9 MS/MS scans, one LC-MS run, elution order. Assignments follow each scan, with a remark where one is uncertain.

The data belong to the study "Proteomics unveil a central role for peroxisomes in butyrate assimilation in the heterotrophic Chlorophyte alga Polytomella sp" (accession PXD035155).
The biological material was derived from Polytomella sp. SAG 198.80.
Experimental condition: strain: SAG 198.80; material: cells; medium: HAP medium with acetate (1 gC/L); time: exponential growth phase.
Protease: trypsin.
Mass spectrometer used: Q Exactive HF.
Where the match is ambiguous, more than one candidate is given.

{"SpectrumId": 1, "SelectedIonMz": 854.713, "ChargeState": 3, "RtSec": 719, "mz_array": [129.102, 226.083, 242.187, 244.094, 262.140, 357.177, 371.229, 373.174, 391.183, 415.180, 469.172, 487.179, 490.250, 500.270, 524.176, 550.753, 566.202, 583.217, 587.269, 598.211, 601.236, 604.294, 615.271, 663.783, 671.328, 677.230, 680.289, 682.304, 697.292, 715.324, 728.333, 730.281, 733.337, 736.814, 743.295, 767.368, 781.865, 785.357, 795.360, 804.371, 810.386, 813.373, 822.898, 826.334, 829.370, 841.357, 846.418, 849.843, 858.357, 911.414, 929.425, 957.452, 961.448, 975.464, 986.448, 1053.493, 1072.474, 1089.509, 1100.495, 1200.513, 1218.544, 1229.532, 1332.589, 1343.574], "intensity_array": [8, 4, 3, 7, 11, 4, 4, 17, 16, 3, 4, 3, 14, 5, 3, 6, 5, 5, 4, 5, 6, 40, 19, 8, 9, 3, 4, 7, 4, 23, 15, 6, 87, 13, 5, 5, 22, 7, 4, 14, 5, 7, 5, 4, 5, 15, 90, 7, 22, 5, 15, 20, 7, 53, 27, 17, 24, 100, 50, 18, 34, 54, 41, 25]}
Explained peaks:
- y2 +DK, 262.140
- y3 +E, 391.183
- y4 +V, 490.250
- y5 +N, 604.294
- y6 +E, 733.337
- y7 +I, 846.418
- y8 +E, 975.464
- y9 +N, 1089.509
- y10 +E, 1218.544
- y11 +N, 1332.589
- b2 +LK, 242.187
- b3 +E, 371.229
- b4 +E, 500.270
- b7 +GGG, 671.328
- b11, 929.425
- b12 +G, 986.448
- b13 +N, 1100.495
- b13²⁺, 550.753
- b14 +E, 1229.532
- b14²⁺, 615.271
- b15 +N, 1343.574
- b16²⁺ +E, 736.814
- b18²⁺ +NE, 858.357
- y1-H2O, 129.102
- y3-H2O, 373.174
- y5-NH3, 587.269
- y6-H2O, 715.324
- y8-H2O, 957.452
- y9-NH3, 1072.474
- b9-H2O, 767.368
- b11-H2O, 911.414
- b15-NH3²⁺, 663.783
- b18-NH3²⁺, 849.843
- int NE-H2O, 226.083
- int NE, 244.094
- int NEI, 357.177
- int NENE, 487.179
Interpretation: LKEEGGGGGGSGNENENEIENVEDK with an M+1 precursor
How sure: near certain
Calculated mass: 2560.1161 Da
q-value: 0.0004
Source protein: Uncharacterized protein (PPAR00522_LOCUS15349, A0A7S0VA47)

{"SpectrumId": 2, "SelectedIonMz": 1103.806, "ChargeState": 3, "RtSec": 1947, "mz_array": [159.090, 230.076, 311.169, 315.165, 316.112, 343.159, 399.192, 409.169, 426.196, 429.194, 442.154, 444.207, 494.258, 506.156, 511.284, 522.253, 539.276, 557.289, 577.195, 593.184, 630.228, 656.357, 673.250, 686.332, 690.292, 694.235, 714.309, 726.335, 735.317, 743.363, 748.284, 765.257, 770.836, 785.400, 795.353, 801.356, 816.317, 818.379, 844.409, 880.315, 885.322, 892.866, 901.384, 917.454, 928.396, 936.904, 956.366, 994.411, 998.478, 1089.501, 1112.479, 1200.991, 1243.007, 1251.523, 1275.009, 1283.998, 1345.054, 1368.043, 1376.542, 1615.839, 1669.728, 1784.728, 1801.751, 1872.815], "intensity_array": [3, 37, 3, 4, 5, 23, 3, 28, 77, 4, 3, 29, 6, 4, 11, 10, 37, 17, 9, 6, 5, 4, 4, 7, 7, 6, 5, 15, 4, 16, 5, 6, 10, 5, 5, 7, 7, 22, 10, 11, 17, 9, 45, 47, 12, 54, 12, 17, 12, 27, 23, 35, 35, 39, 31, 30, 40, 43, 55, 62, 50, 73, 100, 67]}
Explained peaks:
- y5, 577.195
- y6 +L, 690.292
- y7 +K, 818.379
- y8 +V, 917.454
- y10 +GD, 1089.501
- y14²⁺, 795.353
- y16 +PD, 1801.751
- y16²⁺, 901.384
- y17 +A, 1872.815
- y17²⁺, 936.904
- y18²⁺ +D, 994.411
- y24²⁺, 1376.542
- b2 +DN, 230.076
- b3 +L, 343.159
- b4 +T, 444.207
- b5 +L, 557.289
- b6 +W, 743.363
- b7 +T, 844.409
- y3-NH3, 316.112
- y6-NH3, 673.250
- y7-NH3, 801.356
- y16-NH3, 1784.728
- y16-NH3²⁺, 892.866
- y17-NH3²⁺, 928.396
- y23-NH3²⁺, 1275.009
- y24-NH3²⁺, 1368.043
- b4-H2O, 426.196
- b5-H2O, 539.276
- b6-NH3, 726.335
- a3, 315.165
- int LEDA, 429.194
- int PDND, 442.154
- int DM[Oxidation]QD, 506.156
- W immonium, 159.090
Interpretation: DNLTLWTSDM[Oxidation]QDAPDNDRDGDVKLEDAEN with an M+1 precursor
How sure: very likely
Calculated mass: 3307.4059 Da
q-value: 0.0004
Source protein: 14-3-3 domain-containing protein (PPAR00522_LOCUS3004, A0A7S0YEX3)

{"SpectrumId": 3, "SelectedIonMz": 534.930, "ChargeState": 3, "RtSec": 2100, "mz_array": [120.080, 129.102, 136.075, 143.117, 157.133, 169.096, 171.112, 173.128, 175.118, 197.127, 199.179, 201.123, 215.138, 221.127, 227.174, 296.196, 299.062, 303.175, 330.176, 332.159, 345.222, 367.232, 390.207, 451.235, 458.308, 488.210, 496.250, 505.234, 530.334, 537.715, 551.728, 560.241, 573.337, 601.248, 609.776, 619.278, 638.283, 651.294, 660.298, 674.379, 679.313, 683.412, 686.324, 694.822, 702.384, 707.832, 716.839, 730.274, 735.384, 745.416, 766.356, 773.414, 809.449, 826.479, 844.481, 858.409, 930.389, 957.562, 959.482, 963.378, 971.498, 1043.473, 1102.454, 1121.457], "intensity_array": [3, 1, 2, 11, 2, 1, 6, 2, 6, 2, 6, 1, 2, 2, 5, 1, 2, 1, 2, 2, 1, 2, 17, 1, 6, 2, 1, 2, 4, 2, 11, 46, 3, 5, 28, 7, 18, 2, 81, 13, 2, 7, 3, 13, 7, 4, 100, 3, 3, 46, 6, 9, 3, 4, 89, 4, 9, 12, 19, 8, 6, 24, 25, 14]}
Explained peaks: none
Interpretation: not identified

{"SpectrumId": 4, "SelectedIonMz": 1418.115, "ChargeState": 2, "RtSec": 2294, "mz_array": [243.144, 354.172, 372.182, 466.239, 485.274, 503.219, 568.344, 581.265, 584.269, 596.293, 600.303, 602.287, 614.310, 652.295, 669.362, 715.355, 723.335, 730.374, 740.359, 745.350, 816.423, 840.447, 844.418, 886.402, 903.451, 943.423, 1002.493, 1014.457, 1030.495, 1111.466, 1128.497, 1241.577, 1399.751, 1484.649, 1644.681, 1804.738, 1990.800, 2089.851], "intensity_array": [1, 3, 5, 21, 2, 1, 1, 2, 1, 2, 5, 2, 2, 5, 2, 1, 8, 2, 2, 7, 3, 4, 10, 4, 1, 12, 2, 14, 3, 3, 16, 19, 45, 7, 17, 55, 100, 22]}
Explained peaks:
- y4, 466.239
- y5 +D, 581.265
- y6 +A, 652.295
- y7 +A, 723.335
- y8 +Y, 886.402
- y9 +G, 943.423
- y10 +A, 1014.457
- y11 +N, 1128.497
- y12 +L, 1241.577
- y14 +NE, 1484.649
- y15 +C[Carbamidomethyl], 1644.681
- y16 +C[Carbamidomethyl], 1804.738
- y17 +W, 1990.800
- y18 +V, 2089.851
- b2 +NK, 243.144
- b3 +E, 372.182
- b4 +L, 485.274
- b5 +E, 614.310
- b6 +M, 745.350
- b7 +V, 844.418
- b8 +W, 1030.495
- y11-NH3, 1111.466
- b3-H2O, 354.172
- b5-H2O, 596.293
- a7, 816.423
Interpretation: NKELEMVWC[Carbamidomethyl]C[Carbamidomethyl]NELNAGYAADGYAR with an M+1 precursor
How sure: near certain
Calculated mass: 2833.2258 Da
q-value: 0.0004
Source protein: pyruvate decarboxylase (PPAR00522_LOCUS19080, A0A7S0VED7)

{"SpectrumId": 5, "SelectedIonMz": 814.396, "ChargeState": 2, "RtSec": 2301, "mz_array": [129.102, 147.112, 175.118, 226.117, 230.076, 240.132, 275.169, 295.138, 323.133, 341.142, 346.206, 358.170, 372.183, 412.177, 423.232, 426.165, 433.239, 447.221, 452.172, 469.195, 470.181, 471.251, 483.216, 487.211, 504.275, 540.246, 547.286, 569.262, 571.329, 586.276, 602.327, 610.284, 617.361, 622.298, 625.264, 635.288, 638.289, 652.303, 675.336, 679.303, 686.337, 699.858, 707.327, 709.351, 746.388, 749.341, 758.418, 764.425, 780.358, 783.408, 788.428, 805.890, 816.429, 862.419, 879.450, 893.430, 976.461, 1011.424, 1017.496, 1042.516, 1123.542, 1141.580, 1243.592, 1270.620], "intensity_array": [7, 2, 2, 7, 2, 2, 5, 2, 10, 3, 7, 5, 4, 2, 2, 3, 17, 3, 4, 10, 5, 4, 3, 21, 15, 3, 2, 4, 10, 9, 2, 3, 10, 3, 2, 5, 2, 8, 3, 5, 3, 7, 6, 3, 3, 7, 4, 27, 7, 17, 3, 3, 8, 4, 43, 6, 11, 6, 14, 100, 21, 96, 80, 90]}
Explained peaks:
- y1 +K, 147.112
- y3 +GA, 275.169
- y4 +A, 346.206
- y5 +S, 433.239
- y6 +A, 504.275
- y7 +L, 617.361
- y8 +F, 764.425
- y9 +D, 879.450
- y10 +Y, 1042.516
- y11 +V, 1141.580
- y12 +E, 1270.620
- y13²⁺ +K, 699.858
- b2 +NN[Deamidated], 230.076
- b3 +K, 358.170
- b4 +E, 487.211
- b5 +V, 586.276
- b6 +Y, 749.341
- y1-H2O, 129.102
- y9-NH3, 862.419
- b3-NH3, 341.142
- b4-NH3, 470.181
- precursor-NH3²⁺, 805.890
- int YDF, 426.165
- int DFLA, 447.221
Interpretation: NN[Deamidated]KEVYDFLASAGAK
How sure: toss-up
Other candidates: N[Deamidated]NKEVYDFLASAGAK [toss-up]
Positional isomers that this scan does not fully resolve.
Source protein: Aconitase/3-isopropylmalate dehydratase large subunit alpha/beta/alpha domain-containing protein (PPAR00522_LOCUS18566, A0A7S0YM73)

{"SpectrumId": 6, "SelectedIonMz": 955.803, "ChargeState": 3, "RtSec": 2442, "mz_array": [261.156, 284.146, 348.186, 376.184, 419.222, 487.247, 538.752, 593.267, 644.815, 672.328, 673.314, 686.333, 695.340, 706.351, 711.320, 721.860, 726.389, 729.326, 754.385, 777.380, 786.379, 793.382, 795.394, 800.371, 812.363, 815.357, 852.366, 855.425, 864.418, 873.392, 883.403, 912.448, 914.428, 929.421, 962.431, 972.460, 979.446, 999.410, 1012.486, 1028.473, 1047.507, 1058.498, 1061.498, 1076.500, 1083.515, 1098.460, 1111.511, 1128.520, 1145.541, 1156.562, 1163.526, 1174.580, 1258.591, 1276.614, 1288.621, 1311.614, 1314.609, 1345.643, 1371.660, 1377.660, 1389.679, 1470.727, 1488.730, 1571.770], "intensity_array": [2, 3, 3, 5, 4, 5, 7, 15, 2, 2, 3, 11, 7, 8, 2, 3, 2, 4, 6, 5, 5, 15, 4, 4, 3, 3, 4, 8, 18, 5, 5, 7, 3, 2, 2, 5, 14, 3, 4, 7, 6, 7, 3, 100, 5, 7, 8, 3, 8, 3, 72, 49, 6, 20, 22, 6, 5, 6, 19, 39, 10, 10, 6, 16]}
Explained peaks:
- y4, 348.186
- y5 +A, 419.222
- y6 +C[Propionamide], 593.267
- y7 +L, 706.351
- y8 +S, 793.382
- y9 +A, 864.418
- y10 +D, 979.446
- y11 +P, 1076.500
- y11²⁺, 538.752
- y12 +S, 1163.526
- y13 +I, 1276.614
- y14 +T, 1377.660
- b2 +LF, 261.156
- b3 +D, 376.184
- b7, 754.385
- b8 +T, 855.425
- b9 +G, 912.448
- b11 +YV, 1174.580
- b12 +N, 1288.621
- b12²⁺, 644.815
- b13 +T, 1389.679
- b13²⁺, 695.340
- b14 +V, 1488.730
- b15²⁺ +T, 795.394
- y13-H2O, 1258.591
- y21-H2O²⁺, 1047.507
- b11-H2O, 1156.562
- b13-H2O, 1371.660
- b13-H2O²⁺, 686.333
- b14-H2O, 1470.727
- b15-H2O, 1571.770
- a7, 726.389
Interpretation: LFDLAGHTGYVNTVTISPDASLC[Propionamide]ASGGK
How sure: likely

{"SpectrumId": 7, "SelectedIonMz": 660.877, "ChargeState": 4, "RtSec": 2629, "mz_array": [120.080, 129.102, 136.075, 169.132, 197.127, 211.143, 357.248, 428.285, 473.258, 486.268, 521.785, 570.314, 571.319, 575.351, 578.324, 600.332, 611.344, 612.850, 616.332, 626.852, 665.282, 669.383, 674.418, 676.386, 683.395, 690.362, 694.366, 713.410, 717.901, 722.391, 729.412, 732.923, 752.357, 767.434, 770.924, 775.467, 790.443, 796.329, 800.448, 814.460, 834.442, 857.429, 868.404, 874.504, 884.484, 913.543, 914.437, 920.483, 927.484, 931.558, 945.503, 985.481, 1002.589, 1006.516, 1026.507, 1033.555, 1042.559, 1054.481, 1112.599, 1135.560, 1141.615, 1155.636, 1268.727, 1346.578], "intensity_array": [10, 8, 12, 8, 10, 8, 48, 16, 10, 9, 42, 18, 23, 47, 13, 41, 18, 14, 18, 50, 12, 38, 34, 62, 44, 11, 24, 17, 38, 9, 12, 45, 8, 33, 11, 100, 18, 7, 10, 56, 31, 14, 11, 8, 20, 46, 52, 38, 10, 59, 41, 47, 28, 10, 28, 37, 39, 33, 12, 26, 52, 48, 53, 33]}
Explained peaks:
- y3 +PLK, 357.248
- y4 +A, 428.285
- y5 +F, 575.351
- y6 +V, 674.418
- y7 +T, 775.467
- y9 +GV, 931.558
- y10 +A, 1002.589
- y16²⁺, 814.460
- b2 +VP, 197.127
- b11, 1155.636
- b11²⁺, 578.324
- b12²⁺ +P, 626.852
- b13²⁺ +L, 683.395
- y1-H2O, 129.102
- y9-H2O, 913.543
- a2, 169.132
- F immonium, 120.080
Interpretation: VPPTLK[Methyl]PEHAAPLLC[Carbamidomethyl]AGVTVFAPLK
How sure: toss-up
Other candidates: VPPTLKPE[Methyl]HAAPLLC[Carbamidomethyl]AGVTVFAPLK [toss-up]
Positional isomers that this scan does not fully resolve.

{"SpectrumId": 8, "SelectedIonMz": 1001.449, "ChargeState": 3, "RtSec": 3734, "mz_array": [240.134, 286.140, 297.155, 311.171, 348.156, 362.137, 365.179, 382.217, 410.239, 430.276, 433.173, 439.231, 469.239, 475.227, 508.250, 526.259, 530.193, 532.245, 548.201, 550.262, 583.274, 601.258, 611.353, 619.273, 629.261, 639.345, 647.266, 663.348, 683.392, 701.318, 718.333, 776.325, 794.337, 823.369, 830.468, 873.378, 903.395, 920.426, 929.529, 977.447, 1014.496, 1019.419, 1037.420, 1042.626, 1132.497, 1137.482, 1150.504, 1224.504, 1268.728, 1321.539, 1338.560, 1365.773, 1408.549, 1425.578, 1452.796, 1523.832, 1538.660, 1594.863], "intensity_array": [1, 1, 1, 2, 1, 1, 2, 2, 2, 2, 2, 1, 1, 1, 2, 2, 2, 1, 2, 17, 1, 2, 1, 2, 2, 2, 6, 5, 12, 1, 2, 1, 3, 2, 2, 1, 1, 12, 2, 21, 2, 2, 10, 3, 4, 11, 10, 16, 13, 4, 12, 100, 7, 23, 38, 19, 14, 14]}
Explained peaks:
- y2 +W[Dioxidation]K, 365.179
- y4 +GQ, 550.262
- y5 +I, 663.348
- y6 +C[Carbamidomethyl], 823.369
- y7 +P, 920.426
- y8 +G, 977.447
- y9 +C[Carbamidomethyl], 1137.482
- y10 +S, 1224.504
- y11 +N, 1338.560
- y12 +S, 1425.578
- y13 +L, 1538.660
- b3 +DGI, 286.140
- b4 +M[Oxidation], 433.173
- b5 +D, 548.201
- b6 +V, 647.266
- b7 +F, 794.337
- b9 +DQ, 1037.420
- b10 +I, 1150.504
- y2-NH3, 348.156
- y3-H2O, 475.227
- y7-NH3, 903.395
- y11-NH3, 1321.539
- y12-NH3, 1408.549
- b5-H2O, 530.193
- b6-CH4SO, 583.274
- b6-H2O, 629.261
- b7-H2O, 776.325
- b9-H2O, 1019.419
- b10-H2O, 1132.497
- a6, 619.273
- int M[Oxidation]DV, 362.137
Interpretation: DGIM[Oxidation]DVFDQIGGTVLSNSC[Carbamidomethyl]GPC[Carbamidomethyl]IGQW[Dioxidation]K
How sure: very likely
Calculated mass: 3001.3256 Da
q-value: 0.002

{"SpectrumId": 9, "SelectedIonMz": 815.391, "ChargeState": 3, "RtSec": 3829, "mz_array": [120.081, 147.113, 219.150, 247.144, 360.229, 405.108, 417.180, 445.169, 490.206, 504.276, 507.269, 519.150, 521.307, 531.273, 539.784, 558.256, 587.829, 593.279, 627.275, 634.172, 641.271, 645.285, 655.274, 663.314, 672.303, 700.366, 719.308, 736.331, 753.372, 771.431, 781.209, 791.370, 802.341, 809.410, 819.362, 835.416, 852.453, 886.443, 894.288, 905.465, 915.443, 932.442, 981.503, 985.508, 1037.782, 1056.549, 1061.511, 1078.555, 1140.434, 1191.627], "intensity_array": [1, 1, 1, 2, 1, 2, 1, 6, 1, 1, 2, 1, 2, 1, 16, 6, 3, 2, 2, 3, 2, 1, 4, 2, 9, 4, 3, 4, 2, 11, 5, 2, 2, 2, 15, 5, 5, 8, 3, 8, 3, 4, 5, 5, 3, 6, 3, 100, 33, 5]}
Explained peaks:
- y1 +K, 147.113
- y4 +NFI, 521.307
- y6 +W[Dioxidation]L, 852.453
- y7 +E, 981.503
- y8 +P, 1078.555
- y8²⁺, 539.784
- y9 +I, 1191.627
- b2 +VF, 247.144
- b3 +I, 360.229
- b4 +M[Oxidation], 507.269
- b6 +DN, 736.331
- b9 +C[Carbamidomethyl]ED, 1140.434
- y4-NH3, 504.276
- y8-NH3²⁺, 531.273
- b6-NH3, 719.308
- a2, 219.150
- int C[Carbamidomethyl]ED, 405.108
- int PEW[Dioxidation], 445.169
- int DNC[Carbamidomethyl]E, 519.150
- int IPEW[Dioxidation], 558.256
- int PEW[Dioxidation]LN, 672.303
- int PEW[Dioxidation]LNF, 819.362
- F immonium, 120.081
Interpretation: VFIM[Oxidation]DNC[Carbamidomethyl]EDIIPEW[Dioxidation]LNFIK
How sure: very likely
Calculated mass: 2443.1440 Da
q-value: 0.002
Source protein: Histidine kinase/HSP90-like ATPase domain-containing protein (PPAR00522_LOCUS4329, A0A7S0YC02)